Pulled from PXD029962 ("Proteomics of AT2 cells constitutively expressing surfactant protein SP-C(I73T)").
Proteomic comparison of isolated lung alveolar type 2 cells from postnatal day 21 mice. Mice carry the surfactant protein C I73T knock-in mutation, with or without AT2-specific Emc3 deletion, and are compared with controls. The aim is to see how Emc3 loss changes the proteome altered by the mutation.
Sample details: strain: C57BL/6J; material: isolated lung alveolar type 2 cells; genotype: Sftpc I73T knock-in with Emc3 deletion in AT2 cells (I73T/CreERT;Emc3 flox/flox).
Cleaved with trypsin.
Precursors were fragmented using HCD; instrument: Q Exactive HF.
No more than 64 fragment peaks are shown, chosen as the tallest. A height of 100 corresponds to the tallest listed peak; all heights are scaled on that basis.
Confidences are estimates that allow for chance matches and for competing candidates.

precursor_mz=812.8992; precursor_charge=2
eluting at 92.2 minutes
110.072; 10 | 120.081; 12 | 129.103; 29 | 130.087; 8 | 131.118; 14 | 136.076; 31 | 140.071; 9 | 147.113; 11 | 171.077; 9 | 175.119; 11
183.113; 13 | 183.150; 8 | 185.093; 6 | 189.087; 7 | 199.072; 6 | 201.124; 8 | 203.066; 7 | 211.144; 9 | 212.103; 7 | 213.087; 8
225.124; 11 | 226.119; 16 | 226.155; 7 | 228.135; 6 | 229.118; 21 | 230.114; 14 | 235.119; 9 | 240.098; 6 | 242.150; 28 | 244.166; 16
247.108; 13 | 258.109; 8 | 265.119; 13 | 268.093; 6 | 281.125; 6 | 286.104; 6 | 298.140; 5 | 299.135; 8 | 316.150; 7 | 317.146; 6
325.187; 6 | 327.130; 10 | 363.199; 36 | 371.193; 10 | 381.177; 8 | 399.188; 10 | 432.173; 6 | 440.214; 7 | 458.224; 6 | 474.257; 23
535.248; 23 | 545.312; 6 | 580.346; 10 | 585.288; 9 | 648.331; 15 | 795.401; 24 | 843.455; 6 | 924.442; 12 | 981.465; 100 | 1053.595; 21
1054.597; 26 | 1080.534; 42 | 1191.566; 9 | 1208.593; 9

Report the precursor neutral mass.
1623.784 Da, where the mass equals 2 times (m/z − 1.00728).

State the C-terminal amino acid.
Arginine, symbol R.

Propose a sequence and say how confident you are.
LDSTQVGEFLGDSTR (0.99)

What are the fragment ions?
[(981.465, "y9"), (1080.534, "y10"), (363.199, "y3"), (795.401, "y7"), (535.248, "y5"), (229.118, "b2"), (648.331, "y6"), (120.081, "immonium F"), (924.442, "y8"), (175.119, "y1"), (399.188, "b4-H2O"), (1208.593, "y11"), (1191.566, "y11-NH3"), (201.124, "a2"), (299.135, "internal STQ-H2O"), (316.150, "b3"), (317.146, "internal STQ"), (432.173, "internal DSTQ"), (298.140, "b3-H2O")]

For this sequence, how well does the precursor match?
Taking 812.8943 as the calculated m/z, the error equals +6.0 ppm.

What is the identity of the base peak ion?
What appears at m/z 981.465 is y9, namely the last 9 residues (GEFLGDSTR), charge 1+.

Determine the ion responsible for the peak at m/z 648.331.
m/z 648.331, ion y6, the last 6 residues (LGDSTR), charge 1+.

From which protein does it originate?
Brefeldin A-inhibited guanine nucleotide-exchange protein 2 (Arfgef2, A2A5R2), residues 695 to 709.